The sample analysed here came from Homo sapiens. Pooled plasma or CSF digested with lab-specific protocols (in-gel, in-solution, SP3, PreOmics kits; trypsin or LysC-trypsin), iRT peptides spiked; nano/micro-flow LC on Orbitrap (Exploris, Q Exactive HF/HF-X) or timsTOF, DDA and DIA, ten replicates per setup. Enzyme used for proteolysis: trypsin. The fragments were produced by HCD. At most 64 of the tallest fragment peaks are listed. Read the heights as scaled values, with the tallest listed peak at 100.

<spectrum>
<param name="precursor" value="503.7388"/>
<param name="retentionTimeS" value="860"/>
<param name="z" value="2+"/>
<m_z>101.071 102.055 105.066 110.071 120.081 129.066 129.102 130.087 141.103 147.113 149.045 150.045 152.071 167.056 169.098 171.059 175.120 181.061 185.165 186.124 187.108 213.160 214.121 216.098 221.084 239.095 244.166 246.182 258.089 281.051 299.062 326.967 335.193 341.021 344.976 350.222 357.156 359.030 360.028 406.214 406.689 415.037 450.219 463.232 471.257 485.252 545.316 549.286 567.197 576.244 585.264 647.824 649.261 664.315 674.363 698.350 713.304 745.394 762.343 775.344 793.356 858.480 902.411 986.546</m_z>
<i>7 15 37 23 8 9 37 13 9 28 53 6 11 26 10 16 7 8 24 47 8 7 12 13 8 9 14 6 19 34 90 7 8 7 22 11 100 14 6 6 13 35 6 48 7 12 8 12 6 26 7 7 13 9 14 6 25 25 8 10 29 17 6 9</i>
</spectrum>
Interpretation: NVEDVDSTK
Chance of being right: 95%
PTMs: none
Precursor error: +1.6 ppm
Bond coverage: 6 of 8
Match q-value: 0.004
Observed mass: 1005.463 Da
Specificity: one end was not made by the enzyme
Explained peaks: [(102.055, "immonium E"), (129.102, "y1-H2O"), (130.087, "y1-NH3"), (147.113, "y1"), (186.124, "a2"), (214.121, "b2"), (335.193, "y3"), (450.219, "y4"), (549.286, "y5"), (664.315, "y6"), (775.344, "y7-H2O"), (793.356, "y7")]